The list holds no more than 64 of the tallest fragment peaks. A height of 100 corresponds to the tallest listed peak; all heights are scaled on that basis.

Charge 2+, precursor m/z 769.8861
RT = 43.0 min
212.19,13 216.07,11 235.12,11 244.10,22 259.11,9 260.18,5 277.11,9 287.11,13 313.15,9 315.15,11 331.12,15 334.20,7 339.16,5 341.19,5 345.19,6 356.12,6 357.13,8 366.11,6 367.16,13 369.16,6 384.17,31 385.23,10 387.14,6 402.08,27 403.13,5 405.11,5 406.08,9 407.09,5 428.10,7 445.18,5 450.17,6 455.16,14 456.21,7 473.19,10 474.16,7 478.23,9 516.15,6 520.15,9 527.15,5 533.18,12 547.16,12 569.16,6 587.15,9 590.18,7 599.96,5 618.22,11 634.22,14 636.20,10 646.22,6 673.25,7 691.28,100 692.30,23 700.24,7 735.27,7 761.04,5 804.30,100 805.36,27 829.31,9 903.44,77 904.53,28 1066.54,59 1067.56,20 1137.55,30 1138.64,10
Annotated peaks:
345.19: y3
533.18: y5
634.22: y6
691.28: y7
804.30: y8
903.44: y9
1066.54: y10
1137.55: y11
287.11: b4
402.08: b5
473.19: b6
636.20: b7
735.27: b8
516.15: y5-NH3
673.25: y7-H2O
646.22: y13-H2O^2
455.16: b6-H2O
618.22: b7-H2O
259.11: a4
445.18: a6
384.17: y4-H2O or b5-H2O
761.04: precursor-H2O^2
403.13: b5 isotope
692.30: y7 isotope
805.36: y8 isotope
904.53: y9 isotope
1067.56: y10 isotope
1138.64: y11 isotope
Sequences that fit:
#1 ASAGDAYVLGTMGGIR - very strong, 99%
PTMs: none
Formula: C65H107N19O22S
Precursor mass error: +1.1 ppm
Intensity explained: 69%
Backbone bonds with an ion: 9 of 15
Protein: Bifunctional homocysteine S-methyltransferase/5,10-methylenetetrahydrofolate reductase (yitJ, O06745)
Location: 91-106
Residues whose order the peaks leave open: A1-G4, M12-G13, G14-R16

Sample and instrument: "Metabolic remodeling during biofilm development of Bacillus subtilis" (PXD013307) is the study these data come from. Sample from Bacillus subtilis subsp. subtilis NCIB 3610 = ATCC 6051 = DSM 10. Sample conditions: strain: NCIB 3610; material: pellicle biofilm cells; time: 32 h. Protease used: trypsin. Method used for fragmentation: HCD. The fragment scans are low resolution (about ±0.5 m/z).